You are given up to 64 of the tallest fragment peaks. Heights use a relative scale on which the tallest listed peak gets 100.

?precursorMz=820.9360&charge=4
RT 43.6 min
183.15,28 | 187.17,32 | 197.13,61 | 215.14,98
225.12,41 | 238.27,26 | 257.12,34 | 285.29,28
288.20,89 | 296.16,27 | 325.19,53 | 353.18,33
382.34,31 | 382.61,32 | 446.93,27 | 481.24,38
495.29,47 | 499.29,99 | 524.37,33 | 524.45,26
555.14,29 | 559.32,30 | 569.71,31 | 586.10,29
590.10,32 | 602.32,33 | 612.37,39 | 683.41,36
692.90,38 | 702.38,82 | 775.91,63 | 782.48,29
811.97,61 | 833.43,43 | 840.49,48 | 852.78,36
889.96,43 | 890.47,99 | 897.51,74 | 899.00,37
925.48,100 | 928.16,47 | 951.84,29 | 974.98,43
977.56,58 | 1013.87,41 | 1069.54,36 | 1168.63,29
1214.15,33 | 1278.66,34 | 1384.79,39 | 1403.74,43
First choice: ELGAQLIENC(cam)KEVLNANPVYKDVAIPTGPK
Posterior probability: 90%
Other contenders: none in contention
Molecular formula: C145H238N38O46S
Matched intensity: 38%
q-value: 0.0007
Protein's organism: Chaetomium thermophilum
Measured neutral mass: 3279.715 Da
Ions assigned: 499.29: y5, 612.37: y6, 683.41: y7, 782.48: y8, 897.51: y9, 1384.79: y13, 692.90: y13^2+, 899.00: y17^2+, 1214.15: y22^2+, 1278.66: y23^2+, 852.78: y23^3+, 890.47: b24^3+, 928.16: b25^3+, 225.12: b2-H2O, 353.18: b4-H2O, 481.24: b5-H2O, 215.14: a2, 257.12: int. GAQ

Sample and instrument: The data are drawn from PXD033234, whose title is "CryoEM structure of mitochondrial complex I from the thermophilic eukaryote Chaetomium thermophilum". organism=Thermochaetoides thermophila. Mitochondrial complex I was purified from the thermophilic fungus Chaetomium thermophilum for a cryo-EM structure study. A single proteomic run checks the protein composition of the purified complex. Conditions of this sample: material: purified mitochondrial complex I. The protease here was trypsin. The instrument was Orbitrap Fusion Lumos, and the fragmentation method was HCD.